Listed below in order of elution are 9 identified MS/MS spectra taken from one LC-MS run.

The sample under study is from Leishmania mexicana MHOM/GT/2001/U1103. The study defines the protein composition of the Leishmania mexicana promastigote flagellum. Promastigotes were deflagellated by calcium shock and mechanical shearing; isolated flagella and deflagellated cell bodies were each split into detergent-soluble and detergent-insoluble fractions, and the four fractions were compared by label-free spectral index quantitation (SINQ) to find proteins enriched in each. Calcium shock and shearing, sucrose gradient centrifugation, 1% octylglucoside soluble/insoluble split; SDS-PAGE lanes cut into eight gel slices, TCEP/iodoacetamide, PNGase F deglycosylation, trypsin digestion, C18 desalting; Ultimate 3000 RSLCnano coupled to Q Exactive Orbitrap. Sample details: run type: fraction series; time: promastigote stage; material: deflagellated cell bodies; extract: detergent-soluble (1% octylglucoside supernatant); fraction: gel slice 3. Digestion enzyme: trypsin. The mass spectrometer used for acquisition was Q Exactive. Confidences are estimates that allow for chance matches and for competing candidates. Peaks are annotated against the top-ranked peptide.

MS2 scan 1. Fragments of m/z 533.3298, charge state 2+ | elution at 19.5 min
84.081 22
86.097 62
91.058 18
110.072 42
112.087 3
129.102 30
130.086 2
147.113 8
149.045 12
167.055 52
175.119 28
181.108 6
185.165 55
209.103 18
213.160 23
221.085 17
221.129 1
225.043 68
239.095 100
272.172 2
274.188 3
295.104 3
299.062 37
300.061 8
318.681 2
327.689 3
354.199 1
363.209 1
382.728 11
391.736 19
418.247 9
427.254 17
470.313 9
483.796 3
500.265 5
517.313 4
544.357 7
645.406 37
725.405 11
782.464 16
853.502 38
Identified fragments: 84.081 imm(K-NH3); 86.097 imm(L/I); 110.072 imm(H); 112.087 imm(R-NH3); 129.102 y1-H2O; 130.086 y1-NH3; 147.113 y1; 181.108 int(AH-CO); 185.165 a2; 209.103 int(AH); 213.160 b2; 382.728 y6-H2O++; 391.736 y6++; 418.247 y7-H2O++; 427.254 y7++; 483.796 y8++; 544.357 y4; 645.406 y5; 782.464 y6; 853.502 y7
First choice: VIAHTQLRK, near certain
Modifications: none
Elemental formula: C47H84N16O12

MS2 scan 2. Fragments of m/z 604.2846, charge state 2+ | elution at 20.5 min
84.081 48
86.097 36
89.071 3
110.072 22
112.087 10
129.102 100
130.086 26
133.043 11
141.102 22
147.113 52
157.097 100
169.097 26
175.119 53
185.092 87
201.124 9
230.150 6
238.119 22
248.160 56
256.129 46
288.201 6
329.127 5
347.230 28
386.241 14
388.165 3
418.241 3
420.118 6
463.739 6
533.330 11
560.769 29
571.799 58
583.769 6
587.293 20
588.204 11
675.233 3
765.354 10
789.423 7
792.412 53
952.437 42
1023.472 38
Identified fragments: 84.081 imm(K-NH3); 129.102 y1-H2O; 130.086 y1-NH3; 133.043 imm(C(cam)); 141.102 int(PA-CO); 147.113 y1; 157.097 a2; 169.097 int(PA); 185.092 b2; 201.124 int(VT); 230.150 y2-H2O; 238.119 b3-H2O; 248.160 y2; 256.129 b3; 329.127 int(PAC[+57.0215]); 347.230 y3; 420.118 int(C[+57.0215]GSD); 533.330 y5; 560.769 y11++; 588.204 int(PAC[+57.0215]GSD); 792.412 y8; 952.437 y9; 1023.472 y10
First choice: SPAC[+57.0215]GSDSVVTK, near certain
Modifications: carbamidomethylation on C4
Elemental formula: C48H82N14O20S
Organism: Leishmania mexicana

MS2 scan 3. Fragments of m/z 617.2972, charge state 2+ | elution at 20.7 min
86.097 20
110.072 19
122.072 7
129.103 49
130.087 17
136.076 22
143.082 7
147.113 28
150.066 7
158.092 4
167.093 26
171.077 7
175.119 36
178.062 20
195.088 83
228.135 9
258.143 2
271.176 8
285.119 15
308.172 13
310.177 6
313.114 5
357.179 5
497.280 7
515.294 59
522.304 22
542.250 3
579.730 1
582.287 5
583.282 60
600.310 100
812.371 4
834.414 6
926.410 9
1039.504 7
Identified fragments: 86.097 imm(L/I); 110.072 imm(H); 129.103 y1-H2O; 130.087 y1-NH3; 136.076 imm(Y); 147.113 y1; 167.093 a2; 195.088 b2; 308.172 b3; 310.177 y2; 582.287 y5; 812.371 y7; 926.410 y8; 1039.504 y9
First choice: GHLNTESNAYK, near certain
Modifications: none
Elemental formula: C52H80N16O19
Organism: Leishmania mexicana

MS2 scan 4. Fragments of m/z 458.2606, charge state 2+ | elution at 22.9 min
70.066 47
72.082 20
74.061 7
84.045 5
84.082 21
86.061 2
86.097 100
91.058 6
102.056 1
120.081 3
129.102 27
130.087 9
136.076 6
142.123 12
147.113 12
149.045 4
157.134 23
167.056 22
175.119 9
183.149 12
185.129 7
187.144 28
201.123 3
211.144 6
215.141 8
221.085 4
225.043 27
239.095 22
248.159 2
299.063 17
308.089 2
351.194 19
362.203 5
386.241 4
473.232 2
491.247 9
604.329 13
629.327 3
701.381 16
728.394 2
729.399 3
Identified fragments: 70.066 imm(P); 74.061 imm(T); 84.045 imm(E-H2O); 84.082 imm(K-NH3); 86.097 imm(L/I); 102.056 imm(E); 129.102 y1-H2O; 130.087 y1-NH3; 147.113 y1; 183.149 int(PL-CO); 187.144 a2; 211.144 int(PL); 215.141 b2; 248.159 y2; 351.194 y6++; 362.203 y3; 473.232 y4-H2O; 491.247 y4; 604.329 y5; 701.381 y6
First choice: ITPLENTK, near certain
Modifications: none
Elemental formula: C40H70N10O14
Organism: Leishmania mexicana

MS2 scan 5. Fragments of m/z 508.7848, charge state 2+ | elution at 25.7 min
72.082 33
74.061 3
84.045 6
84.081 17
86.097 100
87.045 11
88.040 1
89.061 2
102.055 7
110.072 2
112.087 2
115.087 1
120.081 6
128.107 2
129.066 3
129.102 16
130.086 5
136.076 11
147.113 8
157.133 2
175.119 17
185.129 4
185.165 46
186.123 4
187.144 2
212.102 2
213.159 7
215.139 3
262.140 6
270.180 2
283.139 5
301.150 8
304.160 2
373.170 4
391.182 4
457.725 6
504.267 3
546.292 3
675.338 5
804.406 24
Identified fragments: 72.082 imm(V); 74.061 imm(T); 84.045 imm(E-H2O); 84.081 imm(K-NH3); 86.097 imm(L/I); 88.040 imm(D); 102.055 imm(E); 129.066 int(GA); 129.102 y1-H2O; 130.086 y1-NH3; 147.113 y1; 157.133 int(AI-CO); 185.129 int(AI); 185.165 a2; 213.159 b2; 262.140 y2; 270.180 b3; 301.150 int(GATA); 373.170 y3-H2O; 391.182 y3; 504.267 y4; 804.406 y8
First choice: LVGATAIEDK, near certain
Modifications: none
Elemental formula: C44H77N11O16
Organism: Leishmania mexicana

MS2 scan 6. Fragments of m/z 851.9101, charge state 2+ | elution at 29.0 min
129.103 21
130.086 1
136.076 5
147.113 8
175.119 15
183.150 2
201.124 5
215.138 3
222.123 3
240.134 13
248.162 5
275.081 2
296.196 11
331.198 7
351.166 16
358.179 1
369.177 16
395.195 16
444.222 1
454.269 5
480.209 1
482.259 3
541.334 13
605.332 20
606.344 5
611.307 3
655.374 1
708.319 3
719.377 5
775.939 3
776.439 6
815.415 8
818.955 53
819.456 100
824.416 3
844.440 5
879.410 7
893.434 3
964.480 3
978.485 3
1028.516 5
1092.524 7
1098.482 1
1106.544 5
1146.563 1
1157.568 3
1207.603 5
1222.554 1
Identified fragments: 129.103 y1-H2O; 130.086 y1-NH3; 147.113 y1; 222.123 b2-H2O; 240.134 b2; 248.162 y2; 331.198 y3-CH4SO; 351.166 b3-H2O; 358.179 int(PIM[+15.9949]); 369.177 b3; 395.195 y3; 454.269 a4; 482.259 b4; 541.334 y5-CH4SO; 605.332 y5; 611.307 b5; 655.374 y6-CH4SO; 708.319 b6-NH3; 719.377 y6; 824.416 b7; 879.410 y7; 978.485 y8; 1028.516 y9-CH4SO; 1092.524 y9; 1098.482 b9; 1157.568 y10-CH4SO
First choice: [-17.0265]-QKELENVC[+57.0215]NPIM[+15.9949]TK, near certain
Modifications: cyclisation to pyroglutamate on the N-terminus, carbamidomethylation on C8 and oxidation on M12
Elemental formula: C71H119N19O25S2

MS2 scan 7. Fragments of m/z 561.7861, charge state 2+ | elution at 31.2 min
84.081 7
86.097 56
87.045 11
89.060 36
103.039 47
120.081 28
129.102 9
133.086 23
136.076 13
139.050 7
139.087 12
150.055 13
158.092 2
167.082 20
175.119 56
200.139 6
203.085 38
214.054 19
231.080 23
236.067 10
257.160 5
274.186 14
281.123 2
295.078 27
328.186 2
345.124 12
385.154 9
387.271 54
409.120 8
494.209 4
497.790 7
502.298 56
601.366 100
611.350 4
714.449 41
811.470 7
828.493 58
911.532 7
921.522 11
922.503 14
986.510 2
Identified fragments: 86.097 imm(L/I); 158.092 y1-NH3; 175.119 y1; 231.080 b2-CH4SO; 257.160 y2-NH3; 274.186 y2; 295.078 b2; 328.186 int(IVD); 345.124 b3-CH4SO; 387.271 y3; 409.120 b3; 502.298 y4; 601.366 y5; 714.449 y6; 811.470 y7-NH3; 828.493 y7; 911.532 y8-CH4SO
First choice: M[+15.9949]M[+15.9949]NIVDLVR, near certain
Modifications: oxidation on M1 and oxidation on M2
Elemental formula: C46H83N13O15S2
Organism: Leishmania mexicana

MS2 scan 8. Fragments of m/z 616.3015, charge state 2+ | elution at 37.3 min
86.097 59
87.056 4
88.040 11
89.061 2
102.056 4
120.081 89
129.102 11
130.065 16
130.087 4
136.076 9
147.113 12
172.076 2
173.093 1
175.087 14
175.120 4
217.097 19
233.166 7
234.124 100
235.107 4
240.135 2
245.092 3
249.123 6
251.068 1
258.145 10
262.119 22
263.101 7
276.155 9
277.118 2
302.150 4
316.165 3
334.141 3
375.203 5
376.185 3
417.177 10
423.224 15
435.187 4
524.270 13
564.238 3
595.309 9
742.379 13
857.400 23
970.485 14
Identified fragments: 86.097 imm(L/I); 87.056 a1; 88.040 imm(D); 102.056 imm(E); 120.081 imm(F); 129.102 y1-H2O; 130.087 y1-NH3; 147.113 y1; 173.093 int(AT); 234.124 a2; 235.107 int(DF-CO); 245.092 b2-NH3; 249.123 int(TF); 258.145 y2-H2O; 262.119 b2; 263.101 int(DF); 276.155 y2; 277.118 int(FE); 334.141 int(DFA); 375.203 b3; 376.185 int(FID); 423.224 y3; 435.187 int(DFAT); 524.270 y4; 595.309 y5; 742.379 y6; 857.400 y7; 970.485 y8
First choice: NFIDFATFEK, near certain
Modifications: none
Elemental formula: C59H82N12O17
Organism: Leishmania mexicana

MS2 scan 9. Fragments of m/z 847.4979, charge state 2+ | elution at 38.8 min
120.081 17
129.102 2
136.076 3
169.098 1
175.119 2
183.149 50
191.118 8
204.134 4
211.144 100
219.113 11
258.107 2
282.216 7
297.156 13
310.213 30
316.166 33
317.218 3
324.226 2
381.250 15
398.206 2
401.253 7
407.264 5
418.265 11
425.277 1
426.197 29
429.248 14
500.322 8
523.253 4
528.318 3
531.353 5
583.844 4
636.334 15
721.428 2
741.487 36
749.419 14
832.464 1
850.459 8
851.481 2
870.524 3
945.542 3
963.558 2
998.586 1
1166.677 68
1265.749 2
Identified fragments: 120.081 imm(F); 129.102 y1-H2O; 169.098 int(PA); 183.149 int(PL-CO); 191.118 a2; 204.134 y2; 211.144 int(PL); 219.113 b2; 258.107 int(QE); 297.156 int(PAQ); 310.213 int(PLV); 316.166 b3; 317.218 y3; 324.226 int(PLI); 381.250 int(LVPA); 401.253 a4; 407.264 int(PLVP); 418.265 y4; 425.277 int(PLIT); 426.197 int(PAQE); 429.248 b4; 500.322 a5; 523.253 int(PAQEP); 528.318 b5; 531.353 y5; 583.844 y11++; 636.334 int(PAQEPL); 741.487 y7; 870.524 y8; 998.586 y9; 1166.677 y11; 1265.749 y12
First choice: AFPLVPAQEPLITLGK, near certain
Modifications: none
Elemental formula: C81H132N18O21
Organism: Leishmania mexicana